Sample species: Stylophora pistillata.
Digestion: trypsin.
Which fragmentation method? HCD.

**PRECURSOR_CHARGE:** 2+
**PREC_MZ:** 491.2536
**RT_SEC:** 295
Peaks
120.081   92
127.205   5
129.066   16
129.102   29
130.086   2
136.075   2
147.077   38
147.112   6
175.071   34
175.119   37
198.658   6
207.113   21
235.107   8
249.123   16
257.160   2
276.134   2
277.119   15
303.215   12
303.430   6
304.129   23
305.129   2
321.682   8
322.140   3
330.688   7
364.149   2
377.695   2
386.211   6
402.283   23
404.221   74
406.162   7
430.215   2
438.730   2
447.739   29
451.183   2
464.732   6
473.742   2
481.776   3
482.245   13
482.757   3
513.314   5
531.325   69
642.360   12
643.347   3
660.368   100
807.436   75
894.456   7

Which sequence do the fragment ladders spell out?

The uncharged mass of the precursor at m/z 491.2536 (2+) is 980.493 Da.

The y-ion series, read from the C-terminus, with a start of 19.018 (water plus a proton):
y1 175.119: +156.101 = R
y2 303.215: +128.096 = K
y3 402.283: +99.068 = V
y4 531.325: +129.042 = E
y5 660.368: +129.043 = E
y6 807.436: +147.068 = F
The gap from the last y ion to the whole peptide (MH+) is 174.06, which corresponds to a mass that would fit S + S

b series, read from the N-terminus, beginning at a proton (1.007):
b2 175.071: +174.064 = a mass that would fit S + S
b3 322.140: +147.069 = F
b4 451.183: +129.043 = E

So far the sequence reads [gap 174.064]FEEVKR, with masses in place of the unread parts.

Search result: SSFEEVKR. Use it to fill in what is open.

- SS: calculated 174.064, observed 174.064
Total: 980.493 Da calculated, 980.493 Da from the precursor.

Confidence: confident, 99%
Marked peaks: 660.368 [y5]; 120.081 [F immonium]; 807.436 [y6]; 404.221 [y6^2]; 531.325 [y4]; 147.077 [a2]; 175.119 [y1]; 175.071 [b2]; 447.739 [y7^2]; 402.283 [y3]; 304.129 [b3-18]; 207.113 [int(SF-28)]; 249.123 [int(FE-28)]; 277.119 [int(FE)]; 482.245 [precursor-18^2]; 642.360 [y5-18]; 303.215 [y2]; 321.682 [y5-18^2]; 235.107 [int(SF)]; 330.688 [y5^2]; 406.162 [int(FEE)]; 513.314 [y4-18]; 322.140 [b3]; 643.347 [y5-17]; 438.730 [y7-18^2]; 257.160 [y4-18^2]; 364.149 [int(SFE)]; 451.183 [b4]